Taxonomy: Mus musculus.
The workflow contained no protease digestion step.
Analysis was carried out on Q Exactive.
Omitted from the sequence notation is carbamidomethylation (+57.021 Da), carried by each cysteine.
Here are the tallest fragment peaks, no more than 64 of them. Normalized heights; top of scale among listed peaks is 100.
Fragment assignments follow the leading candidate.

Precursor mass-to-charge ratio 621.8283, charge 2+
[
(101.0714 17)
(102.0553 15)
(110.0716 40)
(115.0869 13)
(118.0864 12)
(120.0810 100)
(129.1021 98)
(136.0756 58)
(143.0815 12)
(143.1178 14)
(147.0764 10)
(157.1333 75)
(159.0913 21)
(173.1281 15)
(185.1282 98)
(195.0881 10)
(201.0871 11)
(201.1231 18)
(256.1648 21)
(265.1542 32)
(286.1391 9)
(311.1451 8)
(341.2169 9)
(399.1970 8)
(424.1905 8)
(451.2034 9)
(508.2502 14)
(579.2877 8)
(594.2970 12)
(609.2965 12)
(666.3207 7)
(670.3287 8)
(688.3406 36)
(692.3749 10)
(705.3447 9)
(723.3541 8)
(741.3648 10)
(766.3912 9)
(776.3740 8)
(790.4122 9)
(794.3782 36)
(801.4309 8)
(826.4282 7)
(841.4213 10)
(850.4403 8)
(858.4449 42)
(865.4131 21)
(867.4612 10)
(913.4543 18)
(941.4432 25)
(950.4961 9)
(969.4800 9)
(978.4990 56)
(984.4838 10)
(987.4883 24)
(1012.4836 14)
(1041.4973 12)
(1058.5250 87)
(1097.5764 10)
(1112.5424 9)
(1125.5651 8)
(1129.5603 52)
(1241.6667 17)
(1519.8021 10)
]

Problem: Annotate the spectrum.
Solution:
* 101.0714 = Imm-Q
* 102.0553 = Imm-E
* 110.0716 = Imm-H
* 115.0869 = internal AA-CO
* 118.0864 = y_1
* 120.0810 = Imm-F
* 143.0815 = internal AA
* 157.1333 = a_2
* 185.1282 = b_2
* 201.0871 = internal AE
* 256.1648 = b_3
* 265.1542 = y_2
* 424.1905 = internal HTGQ
* 670.3287 = y_6-H2O
* 688.3406 = y_6
* 692.3749 = b_7
* 801.4309 = y_7
* 841.4213 = y_8-NH3
* 850.4403 = b_9
* 858.4449 = y_8
* 969.4800 = y_9-H2O
* 978.4990 = b_10
* 987.4883 = y_9
* 1041.4973 = y_10-NH3
* 1058.5250 = y_10
* 1097.5764 = a_11
* 1112.5424 = y_11-NH3
* 1125.5651 = b_11
* 1129.5603 = y_11

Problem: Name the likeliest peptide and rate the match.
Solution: IAAEGIHTGQFV (confidence 0.99)

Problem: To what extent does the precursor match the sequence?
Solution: The expected m/z is 621.8275, making the error +1.3 ppm.

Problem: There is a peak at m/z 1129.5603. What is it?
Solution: Ion: y_11. m/z: 1129.5603. Corresponds to the last 11 residues (AAEGIHTGQFV), charge 1+.

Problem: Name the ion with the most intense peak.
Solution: The peak at m/z 120.0810 is assigned to Imm-F, which represents the immonium ion of phenylalanine.

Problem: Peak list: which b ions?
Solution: b2, b3, b7, b9, b10 and b11.